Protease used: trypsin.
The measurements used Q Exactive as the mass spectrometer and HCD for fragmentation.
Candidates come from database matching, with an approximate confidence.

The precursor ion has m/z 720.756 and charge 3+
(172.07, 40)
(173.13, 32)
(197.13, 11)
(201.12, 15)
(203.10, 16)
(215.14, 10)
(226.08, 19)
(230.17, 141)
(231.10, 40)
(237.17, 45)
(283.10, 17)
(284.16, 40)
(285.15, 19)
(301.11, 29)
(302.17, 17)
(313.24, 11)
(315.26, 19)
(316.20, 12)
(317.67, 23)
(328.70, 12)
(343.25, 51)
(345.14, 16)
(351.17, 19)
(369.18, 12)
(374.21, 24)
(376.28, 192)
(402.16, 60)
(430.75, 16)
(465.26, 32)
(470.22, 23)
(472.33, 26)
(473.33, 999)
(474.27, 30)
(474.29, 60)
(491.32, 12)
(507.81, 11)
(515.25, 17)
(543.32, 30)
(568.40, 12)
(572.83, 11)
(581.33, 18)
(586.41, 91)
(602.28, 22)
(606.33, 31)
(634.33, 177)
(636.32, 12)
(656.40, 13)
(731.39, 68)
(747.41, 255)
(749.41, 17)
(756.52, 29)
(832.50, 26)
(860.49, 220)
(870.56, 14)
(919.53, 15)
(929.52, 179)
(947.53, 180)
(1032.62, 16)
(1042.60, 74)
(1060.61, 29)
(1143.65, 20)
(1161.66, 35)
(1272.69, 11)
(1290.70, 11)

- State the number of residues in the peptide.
  Length: 15 residues.

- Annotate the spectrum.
  y1 at 376.28 | y2 at 473.33 | y2++ at 237.17 | y3 at 586.41 | y5 at 756.52 | y6 at 870.56 | b1 at 343.25 | b2 at 474.29 | b3 at 634.33 | b4 at 747.41 | b5 at 860.49 | b6 at 947.53 | b7 at 1060.61 | b8 at 1161.66 | b9 at 1290.70 | y3-H2O at 568.40 | b6-H2O at 929.52 | b7-H2O at 1042.60 | b8-H2O at 1143.65 | b9-H2O at 1272.69 | a1 at 315.26 | a3 at 606.33 | a5 at 832.50 | a6 at 919.53 | a7 at 1032.62 | internal NG at 172.07 | internal LS-CO at 173.13 | internal IT-H2O at 197.13 | internal LS at 201.12 | internal TE-CO at 203.10 | internal IT at 215.14 | internal TE at 231.10 | internal ENG-H2O at 283.10 | internal SIT-H2O at 284.16 | internal NGL at 285.15 | internal ENG at 301.11 | internal SIT at 302.17 | internal TEN at 345.14 | internal TENG at 402.16 | whole tag at 230.17

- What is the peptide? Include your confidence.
  [TMT6plex]-LMC[Carbamidomethyl]LLSITENGLIPK[TMT6plex] (prob. 99%)

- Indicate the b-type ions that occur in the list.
  b1, b2, b3, b4, b5, b6, b7, b8 and b9.

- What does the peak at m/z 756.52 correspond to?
  Ion: y5. m/z: 756.52. Corresponds to the last 5 residues (GLIPK), charge 1+.

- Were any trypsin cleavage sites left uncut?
  There are none.